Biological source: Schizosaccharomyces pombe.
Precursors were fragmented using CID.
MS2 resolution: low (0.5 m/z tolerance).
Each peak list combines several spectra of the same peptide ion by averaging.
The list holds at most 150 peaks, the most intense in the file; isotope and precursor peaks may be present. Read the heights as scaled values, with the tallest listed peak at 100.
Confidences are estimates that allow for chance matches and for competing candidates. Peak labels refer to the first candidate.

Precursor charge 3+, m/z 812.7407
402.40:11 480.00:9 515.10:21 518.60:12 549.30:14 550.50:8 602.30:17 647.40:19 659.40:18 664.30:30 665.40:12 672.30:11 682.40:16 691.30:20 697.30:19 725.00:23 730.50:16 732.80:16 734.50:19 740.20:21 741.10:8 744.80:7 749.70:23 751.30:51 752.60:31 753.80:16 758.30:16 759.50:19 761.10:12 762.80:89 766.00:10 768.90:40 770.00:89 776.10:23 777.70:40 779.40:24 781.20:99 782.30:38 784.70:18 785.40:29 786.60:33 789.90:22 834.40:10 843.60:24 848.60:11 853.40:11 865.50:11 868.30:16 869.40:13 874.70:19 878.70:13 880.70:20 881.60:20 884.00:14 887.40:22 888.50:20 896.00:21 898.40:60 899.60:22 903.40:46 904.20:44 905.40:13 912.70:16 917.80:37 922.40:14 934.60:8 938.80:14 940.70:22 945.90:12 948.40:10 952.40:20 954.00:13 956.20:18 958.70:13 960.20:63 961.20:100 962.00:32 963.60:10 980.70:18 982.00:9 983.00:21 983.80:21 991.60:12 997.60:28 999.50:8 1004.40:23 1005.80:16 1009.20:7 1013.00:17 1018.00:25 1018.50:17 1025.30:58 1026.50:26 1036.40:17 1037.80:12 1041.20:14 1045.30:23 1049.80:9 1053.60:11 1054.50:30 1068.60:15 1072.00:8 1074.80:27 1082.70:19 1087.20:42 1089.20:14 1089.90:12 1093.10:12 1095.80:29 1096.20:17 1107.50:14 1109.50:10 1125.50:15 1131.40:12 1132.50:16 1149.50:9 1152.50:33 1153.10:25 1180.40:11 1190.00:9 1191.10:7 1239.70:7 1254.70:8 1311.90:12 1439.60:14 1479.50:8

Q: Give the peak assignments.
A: 549.30 y4, 664.30 y5, 665.40 y5 isotope, 682.40 b6, 751.30 y6, 770.00 b15^2, 843.60 b16^2, 898.40 y7, 899.60 y7 isotope, 934.60 y17^2, 983.00 y18^2, 997.60 y8, 1009.20 b19-18^2, 1018.00 b19^2, 1054.50 b10, 1074.80 b20^2, 1107.50 y9-18, 1125.50 y9

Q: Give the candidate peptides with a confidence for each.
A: LQDDPLVSSVGSLQVFSDM[Oxidation]LNR
Confidence in the match: almost certain

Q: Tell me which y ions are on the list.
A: y4, y5, y6, y7, y8, y9, y17 and y18.

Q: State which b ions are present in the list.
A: b6, b10, b15, b16, b19 and b20.

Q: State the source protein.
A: Putative monoglyceride lipase (mgl1, O94305), residues 175 to 196.